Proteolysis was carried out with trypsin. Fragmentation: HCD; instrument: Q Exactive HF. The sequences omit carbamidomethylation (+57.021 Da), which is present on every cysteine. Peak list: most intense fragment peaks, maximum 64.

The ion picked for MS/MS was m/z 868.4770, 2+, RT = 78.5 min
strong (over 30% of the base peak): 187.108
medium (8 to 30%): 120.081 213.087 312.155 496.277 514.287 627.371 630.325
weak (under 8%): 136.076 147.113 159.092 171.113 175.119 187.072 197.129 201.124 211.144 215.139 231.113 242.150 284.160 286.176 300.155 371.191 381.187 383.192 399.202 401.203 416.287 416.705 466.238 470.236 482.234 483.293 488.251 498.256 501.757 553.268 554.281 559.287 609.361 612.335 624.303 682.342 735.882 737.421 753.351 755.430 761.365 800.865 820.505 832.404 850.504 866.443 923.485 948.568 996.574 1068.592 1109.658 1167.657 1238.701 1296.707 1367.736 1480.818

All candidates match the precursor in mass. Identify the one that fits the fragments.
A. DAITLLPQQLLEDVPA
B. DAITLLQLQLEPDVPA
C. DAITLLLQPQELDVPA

The answer is B.

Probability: 95%
Annotated peaks:
y2 187.108
int PD 213.087
b5-H2O 496.277
int PDV 312.155
b6 627.371
b5 514.287
b7 755.430
b4-H2O 383.192
y5 498.256
b10 1109.658
b4 401.203
int LQ 242.150
b9 996.574
y3 286.176
b3 300.155
b6-H2O 609.361
b7-H2O 737.421
int VP 197.129
b8-H2O 850.504
b2 187.072
int IT 215.139
int LQLQ 483.293
b11 1238.701
int QLE 371.191